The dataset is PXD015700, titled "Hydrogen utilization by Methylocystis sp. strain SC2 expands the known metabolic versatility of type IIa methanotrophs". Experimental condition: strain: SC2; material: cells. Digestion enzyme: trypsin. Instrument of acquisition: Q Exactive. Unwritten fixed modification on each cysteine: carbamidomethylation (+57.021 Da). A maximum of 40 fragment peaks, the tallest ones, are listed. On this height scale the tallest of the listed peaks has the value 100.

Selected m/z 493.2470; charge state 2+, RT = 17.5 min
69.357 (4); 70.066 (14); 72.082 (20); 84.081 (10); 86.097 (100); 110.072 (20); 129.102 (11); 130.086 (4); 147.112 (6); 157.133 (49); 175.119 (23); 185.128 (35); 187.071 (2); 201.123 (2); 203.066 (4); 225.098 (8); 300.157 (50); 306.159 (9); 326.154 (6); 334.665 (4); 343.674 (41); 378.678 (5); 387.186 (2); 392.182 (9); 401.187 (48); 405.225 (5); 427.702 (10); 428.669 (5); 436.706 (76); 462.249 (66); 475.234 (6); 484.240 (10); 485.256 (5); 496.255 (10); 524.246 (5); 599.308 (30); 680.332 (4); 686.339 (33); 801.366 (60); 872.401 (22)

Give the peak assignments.
175.119: y1, 306.159: y2, 405.225: y3, 462.249: y4, 599.308: y5, 686.339: y6, 343.674: y6(2+), 801.366: y7, 401.187: y7(2+), 872.401: y8, 436.706: y8(2+), 185.128: b2, 300.157: b3, 387.186: b4, 524.246: b5, 680.332: b7, 334.665: y6-18(2+), 392.182: y7-18(2+), 427.702: y8-18(2+), 157.133: a2, 484.240: parent-18(2+), 187.071: int(AD), 203.066: int(DS), 225.098: int(SH), 72.082: V immonium, 86.097: L/I immonium, 110.072: H immonium

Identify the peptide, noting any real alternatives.
- LADSHGVMR | 0.99

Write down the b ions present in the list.
b2, b3, b4, b5 and b7.

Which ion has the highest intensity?
Ion: L/I immonium. m/z: 86.097. Corresponds to the immonium ion of leucine or isoleucine.

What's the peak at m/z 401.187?
The ion at m/z 401.187 is y7(2+), corresponding to the last 7 residues (DSHGVMR), charge 2+.

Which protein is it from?
RNA polymerase sigma factor RpoD (rpoD, A0ABX6EFQ5, Methylocystis rosea), residues 348 to 356.